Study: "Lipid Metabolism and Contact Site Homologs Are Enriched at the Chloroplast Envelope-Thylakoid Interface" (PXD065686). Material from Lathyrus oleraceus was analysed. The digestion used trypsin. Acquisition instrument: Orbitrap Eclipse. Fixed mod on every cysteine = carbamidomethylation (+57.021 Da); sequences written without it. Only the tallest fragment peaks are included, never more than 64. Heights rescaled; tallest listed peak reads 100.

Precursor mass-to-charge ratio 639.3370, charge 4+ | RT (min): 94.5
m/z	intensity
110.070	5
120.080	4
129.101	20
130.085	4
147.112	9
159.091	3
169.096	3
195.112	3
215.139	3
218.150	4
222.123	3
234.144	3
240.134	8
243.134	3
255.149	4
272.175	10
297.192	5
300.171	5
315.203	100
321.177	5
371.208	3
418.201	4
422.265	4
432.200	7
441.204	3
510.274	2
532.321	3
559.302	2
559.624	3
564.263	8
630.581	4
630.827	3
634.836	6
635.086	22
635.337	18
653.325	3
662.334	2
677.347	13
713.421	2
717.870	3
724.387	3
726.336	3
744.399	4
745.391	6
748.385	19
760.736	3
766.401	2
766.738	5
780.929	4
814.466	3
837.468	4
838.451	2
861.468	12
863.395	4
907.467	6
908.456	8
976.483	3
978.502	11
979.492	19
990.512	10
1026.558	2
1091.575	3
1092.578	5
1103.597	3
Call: EKEDELHLLTDKLELALNESSK
Assignment confidence: 99%
Other possibilities: n/a
Calculated monoisotopic mass: 2553.3174 Da
Matched intensity: 44%
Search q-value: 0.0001
Protein: MAR-binding filament-like protein 1-1 (KIW84_074473, A0A9D4ZZZ5)
Protein's organism: Pisum sativum
Precursor neutral mass: 2553.319 Da
Fragment ions: precursor-NH3++++ = 635.086; y1-H2O = 129.101; y7 = 748.385; precursor-NH3++++ iso1 = 635.337; y6 = 677.347; y8 = 861.468; y9 = 990.512; y1 = 147.112; y5 = 564.263; b2-H2O = 240.134; precursor-H2O++++ = 634.836; b19+++ = 745.391; y20+++ iso1 = 766.738; imm H = 110.070; y3 = 321.177; y14++ = 780.929; y15++ = 837.468; y1-NH3 = 130.085; b7-H2O = 863.395; b6-H2O = 726.336; y10 = 1103.597; b11-H2O++ = 653.325; y2 = 234.144; b7++ = 441.204; y13++ = 724.387; b8-H2O = 976.483; y20+++ = 766.401